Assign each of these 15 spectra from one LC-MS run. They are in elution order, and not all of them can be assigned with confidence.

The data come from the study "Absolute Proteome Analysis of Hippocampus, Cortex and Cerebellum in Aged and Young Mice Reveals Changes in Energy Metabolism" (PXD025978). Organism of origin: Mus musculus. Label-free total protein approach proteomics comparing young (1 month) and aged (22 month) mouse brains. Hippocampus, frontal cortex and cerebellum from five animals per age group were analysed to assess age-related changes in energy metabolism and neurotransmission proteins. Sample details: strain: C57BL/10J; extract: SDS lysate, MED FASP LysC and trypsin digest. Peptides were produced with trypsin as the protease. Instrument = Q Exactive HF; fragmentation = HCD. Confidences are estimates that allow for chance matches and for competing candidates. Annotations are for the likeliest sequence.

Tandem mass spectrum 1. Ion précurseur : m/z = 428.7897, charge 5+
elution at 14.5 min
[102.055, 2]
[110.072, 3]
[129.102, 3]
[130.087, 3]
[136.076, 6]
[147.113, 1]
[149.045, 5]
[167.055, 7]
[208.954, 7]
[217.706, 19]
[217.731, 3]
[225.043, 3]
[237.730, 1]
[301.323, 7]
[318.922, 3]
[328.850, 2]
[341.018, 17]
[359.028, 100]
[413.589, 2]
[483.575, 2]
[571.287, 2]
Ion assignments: none made
Candidate peptides: none found
Measured neutral mass: 2138.912 Da

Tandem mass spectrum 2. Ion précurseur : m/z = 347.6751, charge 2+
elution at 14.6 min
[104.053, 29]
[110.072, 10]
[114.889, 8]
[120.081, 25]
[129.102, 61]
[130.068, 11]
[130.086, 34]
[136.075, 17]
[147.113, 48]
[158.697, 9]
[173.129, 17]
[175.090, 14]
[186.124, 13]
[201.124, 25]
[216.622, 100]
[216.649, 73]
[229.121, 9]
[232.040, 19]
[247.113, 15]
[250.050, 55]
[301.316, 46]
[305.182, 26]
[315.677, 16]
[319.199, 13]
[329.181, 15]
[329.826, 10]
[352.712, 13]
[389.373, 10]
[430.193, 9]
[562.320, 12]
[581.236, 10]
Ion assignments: none made
Candidate peptides: no confident match
Measured neutral mass: 693.336 Da

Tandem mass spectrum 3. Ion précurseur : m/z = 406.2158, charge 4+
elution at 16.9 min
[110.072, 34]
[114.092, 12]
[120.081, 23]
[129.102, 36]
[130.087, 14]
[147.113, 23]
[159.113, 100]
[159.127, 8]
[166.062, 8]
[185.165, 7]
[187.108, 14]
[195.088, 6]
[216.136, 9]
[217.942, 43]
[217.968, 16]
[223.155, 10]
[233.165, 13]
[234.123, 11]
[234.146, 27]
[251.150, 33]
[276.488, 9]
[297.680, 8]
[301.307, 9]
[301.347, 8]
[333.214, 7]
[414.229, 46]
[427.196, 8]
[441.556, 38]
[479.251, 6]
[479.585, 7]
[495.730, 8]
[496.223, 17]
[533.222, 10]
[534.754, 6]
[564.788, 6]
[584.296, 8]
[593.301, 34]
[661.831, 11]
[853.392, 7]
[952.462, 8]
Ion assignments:
  147.113 y1
  234.146 y2
  333.214 y3
  414.229 y7++
  276.488 y7+++
  564.788 y10++
  593.301 y11++
  661.831 y12++
  441.556 y12+++
  479.251 y13+++
  187.108 b2
  129.102 y1-H2O
  130.087 y1-NH3
  216.136 y2-H2O
  584.296 y11-H2O++
  159.113 a2
  195.088 internal HG
  223.155 internal LH-CO
  251.150 internal LH
  110.072 imm H
  479.585 y13+++ 13C
Candidate peptides: {"SVLHGVSDSRNHVSK": "98%"}
Backbone bonds with an ion: 8 of 14 | Measured neutral mass: 1620.834 Da

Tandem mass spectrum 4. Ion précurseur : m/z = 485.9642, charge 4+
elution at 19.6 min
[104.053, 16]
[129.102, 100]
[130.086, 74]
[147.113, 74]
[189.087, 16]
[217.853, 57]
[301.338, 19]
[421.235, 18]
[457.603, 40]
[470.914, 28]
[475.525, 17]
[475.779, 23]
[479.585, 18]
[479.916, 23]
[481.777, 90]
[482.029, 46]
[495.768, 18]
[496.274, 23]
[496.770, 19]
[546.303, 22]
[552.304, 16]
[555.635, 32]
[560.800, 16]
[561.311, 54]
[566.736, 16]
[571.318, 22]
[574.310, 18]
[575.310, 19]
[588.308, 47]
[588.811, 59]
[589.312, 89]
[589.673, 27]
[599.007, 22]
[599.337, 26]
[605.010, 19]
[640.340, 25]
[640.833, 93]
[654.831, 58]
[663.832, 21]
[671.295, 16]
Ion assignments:
  147.113 y1
  566.736 b10++
  129.102 y1-H2O
  130.086 y1-NH3
  189.087 a2
Candidate peptides: {"SEDGHYARTDYAENANK": "60%"}
Measured neutral mass: 1939.828 Da

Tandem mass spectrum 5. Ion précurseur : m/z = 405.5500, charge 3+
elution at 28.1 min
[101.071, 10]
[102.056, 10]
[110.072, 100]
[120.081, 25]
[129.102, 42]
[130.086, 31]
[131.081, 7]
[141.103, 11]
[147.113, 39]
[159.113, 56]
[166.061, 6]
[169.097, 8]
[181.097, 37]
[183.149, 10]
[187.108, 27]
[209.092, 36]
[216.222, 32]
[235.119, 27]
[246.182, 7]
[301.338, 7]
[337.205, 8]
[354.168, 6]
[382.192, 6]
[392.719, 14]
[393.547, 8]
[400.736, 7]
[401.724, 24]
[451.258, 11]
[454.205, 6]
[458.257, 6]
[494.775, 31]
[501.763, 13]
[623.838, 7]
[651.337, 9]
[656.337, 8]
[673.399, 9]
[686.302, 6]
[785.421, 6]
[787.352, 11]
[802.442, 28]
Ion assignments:
  147.113 y1
  673.399 y5
  337.205 y5++
  802.442 y6
  401.724 y6++
  451.258 y7++
  494.775 y8++
  129.102 y1-H2O
  130.086 y1-NH3
  785.421 y6-NH3
  392.719 y6-H2O++
  209.092 b2-H2O
  102.056 a1
  101.071 imm Q
Candidate peptides: {"EPSVEERLQK": "95%"}
Backbone bonds with an ion: 5 of 9 | Measured neutral mass: 1213.628 Da

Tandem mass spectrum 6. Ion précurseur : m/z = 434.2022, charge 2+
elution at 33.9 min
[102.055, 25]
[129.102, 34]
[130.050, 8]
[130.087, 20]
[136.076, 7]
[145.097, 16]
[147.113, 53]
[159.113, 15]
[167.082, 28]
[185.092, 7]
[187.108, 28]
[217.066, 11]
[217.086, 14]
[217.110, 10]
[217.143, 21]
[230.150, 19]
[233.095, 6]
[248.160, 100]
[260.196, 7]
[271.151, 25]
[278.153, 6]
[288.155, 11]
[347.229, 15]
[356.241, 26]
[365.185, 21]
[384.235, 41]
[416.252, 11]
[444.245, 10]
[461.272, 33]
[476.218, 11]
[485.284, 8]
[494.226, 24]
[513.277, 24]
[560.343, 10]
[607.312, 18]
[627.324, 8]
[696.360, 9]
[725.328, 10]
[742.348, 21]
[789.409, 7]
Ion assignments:
  147.113 y1
  278.153 y2
  365.185 y3
  494.226 y4
  607.312 y5
  129.102 y1-H2O
  130.087 y1-NH3
  476.218 y4-H2O
  102.055 a1
  233.095 a2
Candidate peptides: {"EMIESMK": "95%"}
Backbone bonds with an ion: 5 of 6 | Measured neutral mass: 866.390 Da
Probably mixed in: RNLENDVNSLK (3+, m/z 434.57): y2 260.196, b2 271.151, y3 347.229, b3 384.235, y4 461.272, b4 513.277, y5 560.343, b5 627.324, b6 742.348, y7 789.409

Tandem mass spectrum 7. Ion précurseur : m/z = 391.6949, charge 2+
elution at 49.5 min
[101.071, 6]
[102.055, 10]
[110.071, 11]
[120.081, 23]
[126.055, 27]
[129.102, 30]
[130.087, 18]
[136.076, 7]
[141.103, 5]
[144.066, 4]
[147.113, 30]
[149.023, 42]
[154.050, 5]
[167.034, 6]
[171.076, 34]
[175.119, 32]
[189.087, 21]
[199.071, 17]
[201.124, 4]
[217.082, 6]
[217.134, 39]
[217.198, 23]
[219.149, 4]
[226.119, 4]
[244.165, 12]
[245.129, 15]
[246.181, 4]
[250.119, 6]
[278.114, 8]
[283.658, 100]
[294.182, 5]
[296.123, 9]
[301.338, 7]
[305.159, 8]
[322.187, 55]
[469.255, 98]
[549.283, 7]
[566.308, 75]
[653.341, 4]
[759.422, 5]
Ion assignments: none made
Candidate peptides: unidentified
Measured neutral mass: 781.375 Da

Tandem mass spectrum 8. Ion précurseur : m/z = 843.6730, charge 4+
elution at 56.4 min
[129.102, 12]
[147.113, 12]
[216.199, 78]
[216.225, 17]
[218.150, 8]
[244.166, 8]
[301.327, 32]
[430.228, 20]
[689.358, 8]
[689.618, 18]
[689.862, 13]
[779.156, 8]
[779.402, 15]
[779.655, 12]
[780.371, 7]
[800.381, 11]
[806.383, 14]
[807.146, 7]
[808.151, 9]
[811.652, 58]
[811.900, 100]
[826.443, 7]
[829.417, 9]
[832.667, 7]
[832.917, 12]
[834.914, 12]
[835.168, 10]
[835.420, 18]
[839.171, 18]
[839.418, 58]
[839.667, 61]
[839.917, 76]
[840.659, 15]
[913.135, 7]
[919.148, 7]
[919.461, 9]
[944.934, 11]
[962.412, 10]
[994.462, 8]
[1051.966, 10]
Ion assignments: none made
Candidate peptides: no confident match
Measured neutral mass: 3370.663 Da

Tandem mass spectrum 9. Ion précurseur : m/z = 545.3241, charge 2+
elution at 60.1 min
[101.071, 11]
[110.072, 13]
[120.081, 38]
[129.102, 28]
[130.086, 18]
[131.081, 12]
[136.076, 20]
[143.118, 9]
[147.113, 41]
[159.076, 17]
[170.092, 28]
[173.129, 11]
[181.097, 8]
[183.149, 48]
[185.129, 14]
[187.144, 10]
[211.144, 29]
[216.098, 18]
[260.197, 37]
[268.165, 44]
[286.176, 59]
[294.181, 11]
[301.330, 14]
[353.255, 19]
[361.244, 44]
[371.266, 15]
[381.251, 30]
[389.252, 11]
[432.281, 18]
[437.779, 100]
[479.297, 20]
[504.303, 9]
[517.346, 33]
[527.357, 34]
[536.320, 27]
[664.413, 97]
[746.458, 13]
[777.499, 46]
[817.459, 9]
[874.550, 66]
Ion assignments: none made
Candidate peptides: unidentified
Measured neutral mass: 1088.634 Da

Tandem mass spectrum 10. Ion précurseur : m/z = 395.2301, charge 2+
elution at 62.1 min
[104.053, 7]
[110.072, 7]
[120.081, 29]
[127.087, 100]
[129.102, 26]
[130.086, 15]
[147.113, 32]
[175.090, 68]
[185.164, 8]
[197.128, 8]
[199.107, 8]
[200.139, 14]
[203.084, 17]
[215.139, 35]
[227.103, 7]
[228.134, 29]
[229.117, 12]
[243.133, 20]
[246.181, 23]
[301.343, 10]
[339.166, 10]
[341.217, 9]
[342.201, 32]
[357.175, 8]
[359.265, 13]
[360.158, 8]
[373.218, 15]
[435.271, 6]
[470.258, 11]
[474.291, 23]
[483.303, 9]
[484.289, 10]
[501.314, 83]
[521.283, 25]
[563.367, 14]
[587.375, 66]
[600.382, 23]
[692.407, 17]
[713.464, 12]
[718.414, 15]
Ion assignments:
  147.113 y1
  246.181 y2
  359.265 y3
  474.291 y4
  587.375 y5
  718.414 y6
  203.084 b2
  129.102 y1-H2O
  130.086 y1-NH3
  175.090 a2
  342.201 internal LDI
  360.158 internal MLD
  104.053 imm M
Candidate peptides: {"AMLDIVK": "95%"}
Backbone bonds with an ion: 6 of 6 | Measured neutral mass: 788.446 Da
Probably mixed in: LELNIVPRTK (3+, m/z 394.91): b2 243.133, b4 470.258, y4 501.314, y5 600.382, y6 713.464

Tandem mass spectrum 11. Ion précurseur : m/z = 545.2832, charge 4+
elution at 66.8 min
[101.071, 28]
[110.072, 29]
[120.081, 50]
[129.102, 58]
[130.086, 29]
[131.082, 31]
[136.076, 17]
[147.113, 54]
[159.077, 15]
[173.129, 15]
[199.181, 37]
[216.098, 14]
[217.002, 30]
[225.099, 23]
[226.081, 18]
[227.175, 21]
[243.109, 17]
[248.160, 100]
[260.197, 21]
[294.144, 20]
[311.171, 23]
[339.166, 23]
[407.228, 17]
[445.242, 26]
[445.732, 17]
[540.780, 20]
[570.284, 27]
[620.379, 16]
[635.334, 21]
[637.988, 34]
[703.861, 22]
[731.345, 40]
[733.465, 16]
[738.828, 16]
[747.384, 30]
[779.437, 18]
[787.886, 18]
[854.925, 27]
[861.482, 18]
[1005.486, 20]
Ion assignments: none made
Candidate peptides: no reliable match
Measured neutral mass: 2177.104 Da

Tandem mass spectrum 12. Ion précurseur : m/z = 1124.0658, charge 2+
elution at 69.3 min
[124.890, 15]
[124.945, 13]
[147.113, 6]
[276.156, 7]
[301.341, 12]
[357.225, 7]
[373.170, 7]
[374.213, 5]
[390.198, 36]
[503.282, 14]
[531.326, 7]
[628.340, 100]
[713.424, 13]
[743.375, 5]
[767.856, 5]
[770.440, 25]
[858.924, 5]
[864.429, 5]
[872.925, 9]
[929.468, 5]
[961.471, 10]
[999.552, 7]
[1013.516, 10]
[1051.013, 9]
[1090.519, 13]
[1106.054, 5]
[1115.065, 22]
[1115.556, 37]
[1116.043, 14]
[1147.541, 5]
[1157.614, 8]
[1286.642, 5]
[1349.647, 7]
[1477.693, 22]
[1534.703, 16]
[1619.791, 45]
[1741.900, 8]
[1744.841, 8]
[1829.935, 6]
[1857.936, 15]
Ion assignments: none made
Candidate peptides: unknown
Measured neutral mass: 2246.117 Da

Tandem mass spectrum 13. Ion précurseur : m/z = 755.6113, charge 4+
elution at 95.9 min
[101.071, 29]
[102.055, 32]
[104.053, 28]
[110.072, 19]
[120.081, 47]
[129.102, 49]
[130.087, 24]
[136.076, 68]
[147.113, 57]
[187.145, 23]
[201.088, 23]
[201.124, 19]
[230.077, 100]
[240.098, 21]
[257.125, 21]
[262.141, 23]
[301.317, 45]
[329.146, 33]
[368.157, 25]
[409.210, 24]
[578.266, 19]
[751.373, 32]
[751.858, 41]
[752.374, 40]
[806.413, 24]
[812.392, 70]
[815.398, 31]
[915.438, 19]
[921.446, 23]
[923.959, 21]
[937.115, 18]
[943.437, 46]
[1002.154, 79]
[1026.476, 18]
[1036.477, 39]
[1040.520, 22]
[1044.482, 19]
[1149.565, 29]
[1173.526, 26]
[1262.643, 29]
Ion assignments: none made
Candidate peptides: not identified
Measured neutral mass: 3018.416 Da

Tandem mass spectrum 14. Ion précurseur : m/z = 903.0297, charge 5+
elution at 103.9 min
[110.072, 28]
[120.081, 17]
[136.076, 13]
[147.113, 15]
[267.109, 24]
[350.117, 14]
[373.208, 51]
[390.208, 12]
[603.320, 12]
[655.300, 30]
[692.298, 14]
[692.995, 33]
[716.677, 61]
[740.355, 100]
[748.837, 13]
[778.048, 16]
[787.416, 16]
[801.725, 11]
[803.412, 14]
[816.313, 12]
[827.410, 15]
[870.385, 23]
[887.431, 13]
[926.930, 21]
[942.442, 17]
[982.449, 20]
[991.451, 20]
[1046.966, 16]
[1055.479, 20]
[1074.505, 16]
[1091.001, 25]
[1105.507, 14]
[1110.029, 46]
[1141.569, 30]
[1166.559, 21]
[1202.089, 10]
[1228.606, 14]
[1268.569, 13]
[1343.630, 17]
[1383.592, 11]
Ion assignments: none made
Candidate peptides: no confident match
Measured neutral mass: 4510.112 Da

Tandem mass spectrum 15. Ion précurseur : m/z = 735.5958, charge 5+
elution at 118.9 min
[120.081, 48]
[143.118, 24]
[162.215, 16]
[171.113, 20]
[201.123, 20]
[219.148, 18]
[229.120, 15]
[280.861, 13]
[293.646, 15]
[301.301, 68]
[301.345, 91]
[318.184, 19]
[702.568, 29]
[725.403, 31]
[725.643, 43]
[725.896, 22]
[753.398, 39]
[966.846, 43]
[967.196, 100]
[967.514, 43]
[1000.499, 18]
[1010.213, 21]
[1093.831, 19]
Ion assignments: none made
Candidate peptides: none found
Measured neutral mass: 3672.943 Da